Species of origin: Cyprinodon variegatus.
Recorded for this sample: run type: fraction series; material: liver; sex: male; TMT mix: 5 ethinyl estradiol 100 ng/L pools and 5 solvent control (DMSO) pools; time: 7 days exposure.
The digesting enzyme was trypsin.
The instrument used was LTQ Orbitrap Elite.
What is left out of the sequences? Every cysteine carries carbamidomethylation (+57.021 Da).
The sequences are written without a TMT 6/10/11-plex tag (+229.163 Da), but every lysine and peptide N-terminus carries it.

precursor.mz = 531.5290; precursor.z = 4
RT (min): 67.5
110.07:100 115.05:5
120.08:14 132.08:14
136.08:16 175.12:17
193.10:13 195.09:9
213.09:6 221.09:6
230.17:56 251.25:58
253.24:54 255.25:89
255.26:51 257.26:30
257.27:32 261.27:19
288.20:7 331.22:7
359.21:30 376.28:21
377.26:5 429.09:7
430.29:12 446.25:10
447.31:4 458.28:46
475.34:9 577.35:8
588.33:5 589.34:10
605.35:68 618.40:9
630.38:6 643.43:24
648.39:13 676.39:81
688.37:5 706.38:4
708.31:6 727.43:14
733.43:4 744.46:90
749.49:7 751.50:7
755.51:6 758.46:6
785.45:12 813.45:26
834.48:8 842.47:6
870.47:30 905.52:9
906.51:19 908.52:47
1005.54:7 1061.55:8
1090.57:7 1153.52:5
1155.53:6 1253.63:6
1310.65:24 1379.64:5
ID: EVFAHGYSSGDPDKR
Match probability: 99%
Modifications: only the fixed ones
Calculated mass: 2122.0849 Da
Share of listed intensity explained: 54%
Bond coverage: 9 of 14
Taxon: Cyprinodon variegatus
Neutral mass: 2122.087 Da
Labelled peaks:
- y(1), 175.12
- y(4), 744.46
- y(8), 1090.57
- y(9), 1253.63
- y(10), 1310.65
- b(1), 359.21
- b(2), 458.28
- b(3), 605.35
- b(4), 676.39
- b(5), 813.45
- b(6), 870.47
- b(11), 1379.64
- y(3)-17, 630.38
- y(4)-17, 727.43
- a(1), 331.22
- a(2), 430.29
- a(3), 577.35
- a(4), 648.39
- a(5), 785.45
- a(6), 842.47
- int. GY-28, 193.10
- int. HG, 195.09
- int. DP, 213.09
- int. GY, 221.09
- immonium H, 110.07
- immonium F, 120.08
- immonium Y, 136.08
- whole tag, 230.17